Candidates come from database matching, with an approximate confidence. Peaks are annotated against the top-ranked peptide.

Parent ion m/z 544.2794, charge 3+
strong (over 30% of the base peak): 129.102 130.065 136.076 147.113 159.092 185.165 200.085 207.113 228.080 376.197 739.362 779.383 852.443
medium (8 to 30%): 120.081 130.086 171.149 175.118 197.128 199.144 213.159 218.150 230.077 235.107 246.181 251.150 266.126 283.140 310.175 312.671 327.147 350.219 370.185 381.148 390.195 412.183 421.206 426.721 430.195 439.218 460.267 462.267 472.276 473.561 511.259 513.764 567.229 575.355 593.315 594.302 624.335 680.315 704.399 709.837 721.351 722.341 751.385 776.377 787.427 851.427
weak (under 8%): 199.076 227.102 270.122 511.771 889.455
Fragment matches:
147.11 y1 +K
310.18 y2 +Y
439.22 y3 +E
624.34 y5 +GK
312.67 y5^2
739.36 y6 +N(+0.98)
370.19 y6^2
852.44 y7 +L
709.84 y11^2
473.56 y11^3
511.26 y12^3 +L
213.16 b2 +VL
350.22 b3 +H
779.38 b6 +QDW
390.20 b6^2
129.10 y1-H2O
130.09 y1-NH3
421.21 y3-H2O
721.35 y6-H2O
722.34 y6-NH3
460.27 b4-H2O
185.17 a2
751.39 a6
251.15 internal LH
266.13 internal HQ
381.15 internal HQD
430.20 internal N(+0.98)GKE
567.23 internal HQDW
136.08 Imm-Y
159.09 Imm-W
Suggested sequence: VLHQDWLN(+0.98)GKEYK
Certainty: confident, 99%
Molecular formula: C75H111N19O22
Monoisotopic mass: 1629.8151 Da
Precursor error: +0.8 ppm
Intensity explained: 57%
Residues the ladder does not order: Q4-W6, G9-K10

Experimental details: The sample under study is from Homo sapiens. Serum IgG affinity-purified on desmoglein (Dsg1/Dsg3); bound and unbound fractions, heavy chains analysed, digested and run by LC-MS/MS on a Q Exactive Plus. Recorded for this sample: material: serum antibodies; clinical group: pemphigus; extract: desmoglein affinity-purified (bound) fraction; method: LC-MS/MS, Q Exactive Plus. The spectra were recorded with HCD fragmentation.